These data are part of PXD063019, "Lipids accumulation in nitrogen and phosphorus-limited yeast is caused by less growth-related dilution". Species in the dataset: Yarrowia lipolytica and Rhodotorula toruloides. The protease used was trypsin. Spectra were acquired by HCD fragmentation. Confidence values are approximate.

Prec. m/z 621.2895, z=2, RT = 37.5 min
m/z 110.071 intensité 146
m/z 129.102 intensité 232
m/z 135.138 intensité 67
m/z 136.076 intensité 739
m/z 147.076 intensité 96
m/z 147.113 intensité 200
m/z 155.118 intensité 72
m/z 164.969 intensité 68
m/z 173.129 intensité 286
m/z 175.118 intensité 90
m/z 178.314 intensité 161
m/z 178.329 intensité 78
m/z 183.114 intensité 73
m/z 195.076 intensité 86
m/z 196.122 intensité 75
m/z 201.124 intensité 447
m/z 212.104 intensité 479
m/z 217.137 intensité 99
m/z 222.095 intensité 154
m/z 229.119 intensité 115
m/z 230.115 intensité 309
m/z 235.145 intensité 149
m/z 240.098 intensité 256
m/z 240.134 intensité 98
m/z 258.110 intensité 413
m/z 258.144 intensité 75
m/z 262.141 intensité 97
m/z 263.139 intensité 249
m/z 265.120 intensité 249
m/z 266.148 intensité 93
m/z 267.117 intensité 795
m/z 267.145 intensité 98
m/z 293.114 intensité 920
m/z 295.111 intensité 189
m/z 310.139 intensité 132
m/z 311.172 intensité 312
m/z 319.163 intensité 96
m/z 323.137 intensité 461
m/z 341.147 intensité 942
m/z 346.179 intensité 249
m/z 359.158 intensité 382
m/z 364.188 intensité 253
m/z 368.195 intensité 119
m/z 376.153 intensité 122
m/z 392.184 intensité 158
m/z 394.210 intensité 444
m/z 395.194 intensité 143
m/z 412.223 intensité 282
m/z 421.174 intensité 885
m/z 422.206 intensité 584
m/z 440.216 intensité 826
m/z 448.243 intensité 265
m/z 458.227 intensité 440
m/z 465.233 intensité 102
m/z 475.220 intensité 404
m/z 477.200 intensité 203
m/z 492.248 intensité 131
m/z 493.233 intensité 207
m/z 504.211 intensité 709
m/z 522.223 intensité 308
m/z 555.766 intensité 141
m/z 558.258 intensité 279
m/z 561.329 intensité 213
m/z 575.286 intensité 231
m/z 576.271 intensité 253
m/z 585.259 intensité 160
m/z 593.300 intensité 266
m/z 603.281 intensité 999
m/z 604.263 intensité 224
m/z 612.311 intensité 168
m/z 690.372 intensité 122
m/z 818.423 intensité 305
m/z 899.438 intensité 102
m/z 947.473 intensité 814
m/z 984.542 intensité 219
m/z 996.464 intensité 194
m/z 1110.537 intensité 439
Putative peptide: MYEQEISVDK
Reliability: confident
Modifications: none | Chemical formula: C53H84N12O20S | Monoisotopic mass: 1240.5646 Da | Mass error: -0.1 ppm | Backbone bonds with an ion: 8 of 9
Ions assigned: {"y1-18": 129.10, "Imm-Y": 136.08, "y1": 147.11, "y2": 262.14, "a2": 267.12, "b2": 295.11, "internal YEQ": 421.17, "y4": 448.24, "internal QEIS": 458.23, "y8-18(2+)": 465.23, "y9(2+)": 555.77, "y5": 561.33, "y6": 690.37, "y7": 818.42, "y8": 947.47, "y9": 1110.54}